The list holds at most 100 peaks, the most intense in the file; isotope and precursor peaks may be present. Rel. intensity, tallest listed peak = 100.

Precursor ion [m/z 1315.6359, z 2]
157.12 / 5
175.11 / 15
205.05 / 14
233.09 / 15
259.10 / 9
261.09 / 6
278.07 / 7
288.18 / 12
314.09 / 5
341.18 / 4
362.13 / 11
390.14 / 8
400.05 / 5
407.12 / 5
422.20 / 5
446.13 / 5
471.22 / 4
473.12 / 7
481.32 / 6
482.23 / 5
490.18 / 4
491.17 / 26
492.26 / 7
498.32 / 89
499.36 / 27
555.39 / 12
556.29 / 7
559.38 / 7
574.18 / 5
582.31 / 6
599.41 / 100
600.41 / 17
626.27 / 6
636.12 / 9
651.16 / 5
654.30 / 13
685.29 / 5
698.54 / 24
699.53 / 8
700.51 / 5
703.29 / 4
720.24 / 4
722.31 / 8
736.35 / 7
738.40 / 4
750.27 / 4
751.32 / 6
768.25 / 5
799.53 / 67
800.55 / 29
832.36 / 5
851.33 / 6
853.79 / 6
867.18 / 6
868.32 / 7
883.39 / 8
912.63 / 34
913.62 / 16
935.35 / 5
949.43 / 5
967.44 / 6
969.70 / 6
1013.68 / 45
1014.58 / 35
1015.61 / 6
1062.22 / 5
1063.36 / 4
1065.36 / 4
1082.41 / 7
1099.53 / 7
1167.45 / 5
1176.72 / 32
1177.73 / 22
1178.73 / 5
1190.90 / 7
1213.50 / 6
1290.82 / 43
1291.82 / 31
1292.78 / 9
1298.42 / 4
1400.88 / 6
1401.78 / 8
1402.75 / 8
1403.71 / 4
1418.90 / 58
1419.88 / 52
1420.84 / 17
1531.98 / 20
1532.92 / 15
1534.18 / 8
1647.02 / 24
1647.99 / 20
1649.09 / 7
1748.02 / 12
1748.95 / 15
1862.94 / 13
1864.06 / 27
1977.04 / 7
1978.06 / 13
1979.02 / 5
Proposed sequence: TMEEYNDTDIQNYTLTVTPILR, 99%
Mods: none
Elemental formula: C114H180N28O41S
Share of listed intensity explained: 76%
Backbone bonds with an ion: 19 of 21
Protein's organism: Ruminiclostridium cellulolyticum
Observed mass: 2629.257 Da
Order not fixed by the main ion series: T1-M2, P19-I20
Fragment ions: 175.11 -> y1 +R, 288.18 -> y2 +L, 498.32 -> y4 +PI, 599.41 -> y5 +T, 698.54 -> y6 +V, 799.53 -> y7 +T, 912.63 -> y8 +L, 1013.68 -> y9 +T, 1176.72 -> y10 +Y, 1290.82 -> y11 +N, 1418.90 -> y12 +Q, 1531.98 -> y13 +I, 1647.02 -> y14 +D, 1748.02 -> y15 +T, 1862.94 -> y16 +D, 1977.04 -> y17 +N, 233.09 -> b2 +TM, 362.13 -> b3 +E, 491.17 -> b4 +E, 654.30 -> b5 +Y, 768.25 -> b6 +N, 883.39 -> b7 +D, 1099.53 -> b9 +TD, 157.12 -> y1-H2O, 481.32 -> y4-NH3, 582.31 -> y5-NH3, 1400.88 -> y12-H2O, 1401.78 -> y12-NH3, 473.12 -> b4-H2O, 750.27 -> b6-H2O, 751.32 -> b6-NH3, 967.44 -> b8-NH3, 1082.41 -> b9-NH3, 205.05 -> a2, 626.27 -> a5, 492.26 -> b4 M+1, 499.36 -> y4 M+1, 600.41 -> y5 M+1, 699.53 -> y6 M+1, 800.55 -> y7 M+1, 913.62 -> y8 M+1, 1014.58 -> y9 M+1, 1177.73 -> y10 M+1, 1291.82 -> y11 M+1, 1402.75 -> y12-NH3 M+1, 1419.88 -> y12 M+1, 1532.92 -> y13 M+1, 1647.99 -> y14 M+1, 1748.95 -> y15 M+1

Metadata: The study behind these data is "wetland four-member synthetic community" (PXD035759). Sample conditions: organism: Ruminiclostridium cellulolyticum + Desulfovibrio vulgaris + Methanospirillum hungatei + Methanosaeta concilii; strain: H10 + Hildenborough + JF-1 + GP6; material: cells (quad-culture cell pellet); medium: modified VM medium with 10 g/L cellulose. Proteins were proteolysed with trypsin. How were the spectra acquired? On LTQ Orbitrap Elite, using HCD. The fragment scans are low resolution (about ±0.5 m/z).